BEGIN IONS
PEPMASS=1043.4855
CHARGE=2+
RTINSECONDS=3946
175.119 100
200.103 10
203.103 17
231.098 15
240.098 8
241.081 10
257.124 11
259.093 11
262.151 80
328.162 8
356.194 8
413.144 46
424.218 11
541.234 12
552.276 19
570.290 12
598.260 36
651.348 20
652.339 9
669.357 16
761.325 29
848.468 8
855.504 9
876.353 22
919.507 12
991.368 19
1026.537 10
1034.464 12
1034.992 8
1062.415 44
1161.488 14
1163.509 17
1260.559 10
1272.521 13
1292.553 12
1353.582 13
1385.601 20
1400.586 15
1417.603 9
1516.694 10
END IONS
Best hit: ELAQQVQQVADDYGKC[Trioxidation]SR
Probability: 90%
Mods: trioxidation on C16 | Formula: C84H136N26O34S | Calculated mass: 2084.9433 Da | Precursor error: +6.3 ppm | Matched intensity: 74% | Backbone bonds with an ion: 12 of 17 | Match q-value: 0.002 | Taxon: Homo sapiens | Neutral mass: 2084.956 Da | Stretches of unproven order: E1-Q5
Assigned peaks:
ion	m/z
y1	175.119
y2	262.151
y3	413.144
y4	541.234
y5	598.260
y6	761.325
y7	876.353
y8	991.368
y9	1062.415
y10	1161.488
y12	1417.603
b5	570.290
b6	669.357
y11-17	1272.521
y12-17	1400.586
b4-18	424.218
b5-18	552.276
b6-18	651.348
parent-18^2	1034.464
int. AQ	200.103
int. QQ	257.124
int. AQQ	328.162
int. QQV	356.194

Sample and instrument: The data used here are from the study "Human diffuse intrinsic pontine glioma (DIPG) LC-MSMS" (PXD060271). Sample from Homo sapiens. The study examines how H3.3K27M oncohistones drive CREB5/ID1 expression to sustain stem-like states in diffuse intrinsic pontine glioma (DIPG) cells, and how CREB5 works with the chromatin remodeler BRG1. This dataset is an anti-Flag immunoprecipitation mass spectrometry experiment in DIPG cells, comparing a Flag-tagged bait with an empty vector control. The protein sample was treated with trypsin for digestion. Instrument: Q Exactive HF, HCD.